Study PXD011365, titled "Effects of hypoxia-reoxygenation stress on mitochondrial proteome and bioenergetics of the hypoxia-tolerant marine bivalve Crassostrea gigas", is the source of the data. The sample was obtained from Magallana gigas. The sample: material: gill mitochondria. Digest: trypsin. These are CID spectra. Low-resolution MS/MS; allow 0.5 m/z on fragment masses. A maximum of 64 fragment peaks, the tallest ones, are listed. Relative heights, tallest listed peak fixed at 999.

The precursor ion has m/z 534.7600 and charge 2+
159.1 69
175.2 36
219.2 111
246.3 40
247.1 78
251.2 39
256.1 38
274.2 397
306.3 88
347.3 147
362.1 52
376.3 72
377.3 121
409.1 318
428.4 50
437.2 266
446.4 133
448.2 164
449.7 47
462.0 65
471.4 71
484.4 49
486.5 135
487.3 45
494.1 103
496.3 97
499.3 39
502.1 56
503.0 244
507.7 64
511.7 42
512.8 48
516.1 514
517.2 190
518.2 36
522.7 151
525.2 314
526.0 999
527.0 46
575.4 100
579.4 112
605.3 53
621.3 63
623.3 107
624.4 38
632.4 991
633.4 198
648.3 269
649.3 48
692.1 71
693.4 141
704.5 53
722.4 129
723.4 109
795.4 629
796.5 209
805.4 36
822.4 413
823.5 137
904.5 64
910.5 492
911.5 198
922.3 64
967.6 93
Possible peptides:
* TGDYGEVTVK (90%)
Calculated mass: 1067.5135 Da
Precursor error: -7.5 ppm
Matched intensity: 53%
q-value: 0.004
Order not shown by the fragments: T8-K10
Peak identities: precursor-H2O^2 (526.0), y6 (632.4), y7 (795.4), y8 (910.5), b3 (274.2), b4 (437.2), y7+i (796.5), y6+i (633.4), y8+i (911.5), y3 (347.3), y4 (446.4), b7 (722.4), b6 (623.3), y5 (575.4), y9 (967.6), b2 (159.1), b9-H2O (904.5), b6-H2O (605.3), b7-H2O (704.5), y4-H2O (428.4), y9^2 (484.4), b3-H2O (256.1), b6+i (624.4), b8-H2O (805.4)